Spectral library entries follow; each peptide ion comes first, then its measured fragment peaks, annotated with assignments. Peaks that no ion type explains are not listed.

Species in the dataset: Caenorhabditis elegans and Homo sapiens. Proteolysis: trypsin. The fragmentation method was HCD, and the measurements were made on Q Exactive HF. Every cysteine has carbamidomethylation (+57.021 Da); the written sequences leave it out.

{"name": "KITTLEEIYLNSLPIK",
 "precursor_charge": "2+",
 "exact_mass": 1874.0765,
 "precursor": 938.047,
 "peakList": [[129.102,0.852,"y1-H2O"],[130.086,0.105,"y1-NH3"],[136.076,0.089,"imm Y"],[147.113,0.287,"y1"],[183.149,0.284,"int. LP-CO"],[203.103,0.039,"int. TT"],[211.144,0.195,"int. LP"],[214.192,0.082,"a2"],[215.139,0.081,"int. IT"],[224.176,0.073,"b2-H2O"],[242.186,0.138,"b2"],[243.134,0.063,"int. LE"],[260.197,0.082,"y2"],[297.156,0.051,"int. LNS-H2O"],[298.176,0.124,"int. SLP"],[315.167,0.059,"int. LNS"],[315.239,0.041,"a3"],[316.189,0.038,"int. ITT"],[325.222,0.048,"b3-H2O"],[339.241,0.046,"y3-H2O"],[343.234,0.118,"b3"],[357.249,1.000,"y3"],[372.176,0.078,"int. LEE"],[391.195,0.042,"int. YLN"],[426.273,0.045,"b4-H2O"],[445.230,0.053,"int. TTLE"],[470.333,0.113,"y4"],[529.371,0.109,"a5"],[539.352,0.055,"b5-H2O"],[557.366,0.174,"b5"],[671.410,0.163,"y6"],[686.411,0.066,"b6"],[703.381,0.040,"b12++"],[784.494,0.111,"y7"],[815.452,0.128,"b7"],[928.538,0.139,"b8"],[947.556,0.219,"y8"],[1060.646,0.126,"y9"],[1091.598,0.130,"b9"],[1189.684,0.173,"y10"],[1204.687,0.069,"b10"],[1318.726,0.293,"b11"],[1387.753,0.039,"b12-H2O"],[1405.757,0.051,"b12"],[1431.808,0.128,"y12"],[1532.857,0.120,"y13"],[1633.905,0.258,"y14"],[1746.991,0.045,"y15"]]}
Estimated confidence: 0.99

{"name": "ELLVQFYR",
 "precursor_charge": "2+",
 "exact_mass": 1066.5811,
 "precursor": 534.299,
 "peakList": [[84.045,0.068,"imm E-H2O"],[86.097,1.000,"imm L/I"],[101.071,0.051,"imm Q"],[102.055,0.102,"a1"],[112.087,0.028,"imm R-NH3"],[120.081,0.183,"imm F"],[136.076,0.145,"imm Y"],[158.092,0.044,"y1-NH3"],[175.119,0.249,"y1"],[185.165,0.200,"int. LV-CO"],[199.180,0.043,"int. LL-CO"],[213.159,0.079,"int. LV"],[215.139,0.808,"a2"],[225.123,0.111,"b2-H2O"],[227.176,0.026,"int. LL"],[228.134,0.088,"int. VQ"],[243.134,0.430,"b2"],[248.139,0.034,"int. QF-CO"],[276.136,0.044,"int. QF"],[321.156,0.112,"y2-NH3"],[338.179,0.072,"y2"],[338.210,0.074,"b3-H2O"],[341.219,0.026,"int. LVQ"],[356.219,0.055,"b3"],[468.225,0.041,"y3-NH3"],[485.250,0.292,"y3"],[595.301,0.087,"y4-H2O"],[596.282,0.128,"y4-NH3"],[613.310,0.679,"y4"],[712.378,0.602,"y5"],[825.464,0.395,"y6"]]}
Estimated confidence: 0.99

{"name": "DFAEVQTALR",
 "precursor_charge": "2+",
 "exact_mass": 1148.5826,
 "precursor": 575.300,
 "peakList": [[84.045,0.203,"imm E-H2O"],[86.097,0.816,"imm L/I"],[88.040,0.057,"a1"],[101.071,0.247,"imm Q"],[102.055,0.281,"imm E"],[120.081,0.673,"imm F"],[175.119,0.218,"y1"],[235.108,1.000,"a2"],[263.102,0.399,"b2"],[334.140,0.145,"b3"],[460.291,0.092,"y4"],[463.183,0.049,"b4"],[588.347,0.222,"y5"],[687.416,0.233,"y6"],[816.458,0.192,"y7"],[887.498,0.243,"y8"]]}
Estimated confidence: 0.99

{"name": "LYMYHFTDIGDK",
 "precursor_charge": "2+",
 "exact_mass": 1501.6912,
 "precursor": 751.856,
 "peakList": [[104.054,0.085,"imm M"],[110.072,0.374,"imm H"],[120.081,0.289,"imm F"],[129.103,0.417,"y1-H2O"],[130.087,0.274,"y1-NH3"],[136.076,1.000,"imm Y"],[143.118,0.121,"int. IG-CO"],[147.113,0.481,"y1"],[171.113,0.153,"int. IG"],[201.123,0.238,"int. DI-CO"],[229.118,0.175,"int. DI"],[249.160,0.880,"a2"],[262.139,0.194,"y2"],[277.155,0.830,"b2"],[285.135,0.095,"int. HF"],[319.161,0.329,"y3"],[408.194,0.133,"b3"],[432.170,0.128,"int. MYH"],[432.246,0.385,"y4"],[466.728,0.226,"y8++"],[501.209,0.166,"int. HFTD"],[548.253,0.094,"y9++"],[613.778,0.107,"y10++"],[614.285,0.108,"y10++ iso1"],[648.319,0.209,"y6"],[695.322,0.102,"y11++"],[708.321,0.082,"b5"],[795.396,0.345,"y7"],[932.449,0.253,"y8"],[1071.464,0.089,"b8"],[1095.506,0.149,"y9"],[1226.555,0.140,"y10"]]}
Estimated confidence: 0.99

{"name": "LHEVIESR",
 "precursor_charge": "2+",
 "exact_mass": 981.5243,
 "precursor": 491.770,
 "peakList": [[72.081,0.230,"imm V"],[84.045,0.117,"imm E-H2O"],[86.097,0.542,"imm L/I"],[102.056,0.142,"imm E"],[110.072,1.000,"imm H"],[112.087,0.080,"imm R-NH3"],[158.093,0.146,"y1-NH3"],[175.119,0.621,"y1"],[223.156,0.290,"a2"],[245.126,0.099,"y2-NH3"],[251.150,0.788,"b2"],[262.151,0.448,"y2"],[380.193,0.210,"b3"],[435.227,0.679,"y7++"],[504.277,0.127,"y4"],[603.346,0.333,"y5"],[714.380,0.087,"y6-H2O"],[732.390,0.734,"y6"]]}
Estimated confidence: 0.99

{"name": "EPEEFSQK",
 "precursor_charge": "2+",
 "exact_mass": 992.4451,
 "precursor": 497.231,
 "peakList": [[70.066,0.802,"imm P"],[84.045,0.400,"imm E-H2O"],[84.081,0.585,"imm K-NH3"],[101.071,0.388,"imm Q"],[102.055,0.869,"a1"],[120.081,0.602,"imm F"],[129.102,0.993,"y1-H2O"],[130.087,0.529,"y1-NH3"],[147.113,1.000,"y1"],[199.109,0.108,"a2"],[209.092,0.861,"b2-H2O"],[257.161,0.146,"y2-H2O"],[258.143,0.362,"y2-NH3"],[275.172,0.156,"y2"],[338.134,0.297,"b3-H2O"],[362.203,0.422,"y3"],[432.708,0.123,"y7++"],[509.272,0.377,"y4"],[638.315,0.133,"y5"],[749.348,0.126,"y6-H2O"],[767.359,0.129,"y6"]]}
Estimated confidence: 0.99